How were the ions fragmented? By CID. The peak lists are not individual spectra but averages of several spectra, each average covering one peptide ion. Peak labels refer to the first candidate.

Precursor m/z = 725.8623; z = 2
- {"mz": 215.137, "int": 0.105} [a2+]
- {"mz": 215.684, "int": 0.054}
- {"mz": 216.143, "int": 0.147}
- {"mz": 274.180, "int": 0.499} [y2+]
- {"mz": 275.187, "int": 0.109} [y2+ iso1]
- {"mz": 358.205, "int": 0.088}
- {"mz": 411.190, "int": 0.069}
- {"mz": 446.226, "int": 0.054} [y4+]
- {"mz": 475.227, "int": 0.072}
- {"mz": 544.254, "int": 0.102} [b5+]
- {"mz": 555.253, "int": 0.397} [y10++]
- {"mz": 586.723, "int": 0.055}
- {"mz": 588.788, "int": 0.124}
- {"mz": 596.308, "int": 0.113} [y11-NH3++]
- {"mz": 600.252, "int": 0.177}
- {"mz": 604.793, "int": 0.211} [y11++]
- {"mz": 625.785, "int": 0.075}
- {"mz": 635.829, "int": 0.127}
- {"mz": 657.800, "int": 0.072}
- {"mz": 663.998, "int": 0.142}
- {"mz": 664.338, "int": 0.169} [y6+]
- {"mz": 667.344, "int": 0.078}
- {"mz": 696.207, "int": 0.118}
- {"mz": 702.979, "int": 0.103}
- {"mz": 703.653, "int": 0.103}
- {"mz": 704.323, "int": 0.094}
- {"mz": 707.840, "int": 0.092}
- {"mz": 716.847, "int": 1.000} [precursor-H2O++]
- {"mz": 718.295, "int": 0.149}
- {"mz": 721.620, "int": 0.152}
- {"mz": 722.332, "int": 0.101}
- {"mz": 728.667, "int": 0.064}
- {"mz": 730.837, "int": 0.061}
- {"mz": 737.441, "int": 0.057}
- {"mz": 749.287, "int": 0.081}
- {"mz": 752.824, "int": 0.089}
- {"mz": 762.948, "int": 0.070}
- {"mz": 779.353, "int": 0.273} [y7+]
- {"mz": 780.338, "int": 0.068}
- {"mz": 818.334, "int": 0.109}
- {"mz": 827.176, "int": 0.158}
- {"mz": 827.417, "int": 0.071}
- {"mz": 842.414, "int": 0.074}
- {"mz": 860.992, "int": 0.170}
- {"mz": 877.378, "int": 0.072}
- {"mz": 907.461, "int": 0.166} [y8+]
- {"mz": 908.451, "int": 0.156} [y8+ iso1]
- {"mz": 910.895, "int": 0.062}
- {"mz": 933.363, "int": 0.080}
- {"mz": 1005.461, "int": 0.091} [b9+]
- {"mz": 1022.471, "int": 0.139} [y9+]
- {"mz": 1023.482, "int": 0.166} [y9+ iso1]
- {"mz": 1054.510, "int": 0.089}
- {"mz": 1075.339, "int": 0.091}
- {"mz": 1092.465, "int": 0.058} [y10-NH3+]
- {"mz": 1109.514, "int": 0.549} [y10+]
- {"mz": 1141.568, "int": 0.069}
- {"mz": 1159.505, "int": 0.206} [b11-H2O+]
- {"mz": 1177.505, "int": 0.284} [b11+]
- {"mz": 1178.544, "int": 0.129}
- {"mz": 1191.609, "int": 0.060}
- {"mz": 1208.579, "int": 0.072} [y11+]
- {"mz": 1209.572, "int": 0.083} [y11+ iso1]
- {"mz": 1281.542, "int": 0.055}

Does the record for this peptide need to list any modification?
No, there is none to report.

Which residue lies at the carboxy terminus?
Arginine, R.

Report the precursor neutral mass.
1449.710 Da; that is (m/z − 1.00728) times 2.

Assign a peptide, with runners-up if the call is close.
- EIVSDKDAFGDVR [99%]

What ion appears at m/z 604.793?
The peak at m/z 604.793 is the ion y11++, which here means the last 11 residues (VSDKDAFGDVR), charge 2+.

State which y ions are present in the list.
y2, y4, y6, y7, y8, y9, y10 and y11.

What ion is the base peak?
The ion observed at m/z 716.847 is precursor-H2O++. It represents the whole peptide after loss of water.